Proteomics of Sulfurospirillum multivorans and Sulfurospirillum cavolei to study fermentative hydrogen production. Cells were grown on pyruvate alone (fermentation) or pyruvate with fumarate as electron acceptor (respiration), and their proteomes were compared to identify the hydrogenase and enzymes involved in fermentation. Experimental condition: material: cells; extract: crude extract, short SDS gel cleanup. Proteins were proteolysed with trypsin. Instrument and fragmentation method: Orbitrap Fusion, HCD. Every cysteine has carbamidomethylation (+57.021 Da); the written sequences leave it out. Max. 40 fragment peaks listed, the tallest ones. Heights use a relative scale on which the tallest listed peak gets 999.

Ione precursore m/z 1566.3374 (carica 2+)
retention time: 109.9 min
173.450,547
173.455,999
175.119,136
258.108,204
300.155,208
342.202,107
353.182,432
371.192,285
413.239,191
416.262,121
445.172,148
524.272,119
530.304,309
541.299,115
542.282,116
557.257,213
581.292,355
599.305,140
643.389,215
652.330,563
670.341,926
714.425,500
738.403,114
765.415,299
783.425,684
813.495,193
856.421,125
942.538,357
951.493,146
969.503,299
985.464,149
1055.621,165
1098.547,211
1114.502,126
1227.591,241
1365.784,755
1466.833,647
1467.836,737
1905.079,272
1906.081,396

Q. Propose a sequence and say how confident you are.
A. EQLLDAIWEEPELVTPNVIEVAINQIR - 99%

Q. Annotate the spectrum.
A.
y1	175.12
y3	416.26
y4	530.30
y5	643.39
y6	714.43
y7	813.50
y8	942.54
y9	1055.62
y12	1365.78
y13	1466.83
y17	1905.08
b2	258.11
b3	371.19
b5	599.31
b6	670.34
b7	783.43
b8	969.50
b9	1098.55
b10	1227.59
b3-H2O	353.18
b5-H2O	581.29
b6-H2O	652.33
b7-H2O	765.42
b8-H2O	951.49
internal LDA	300.16
internal LLD	342.20
internal LLDA	413.24
internal WEE	445.17
y13 isotope	1467.84
y17 isotope	1906.08

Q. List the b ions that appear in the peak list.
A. b2, b3, b5, b6, b7, b8, b9 and b10.

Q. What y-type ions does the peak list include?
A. y1, y3, y4, y5, y6, y7, y8, y9, y12, y13 and y17.

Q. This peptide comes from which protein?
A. Two-component system response regulator (SMUL_0314, A0AA86AJC0, Sulfurospirillum multivorans), residues 169 to 195.

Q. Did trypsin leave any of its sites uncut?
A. The peptide contains none.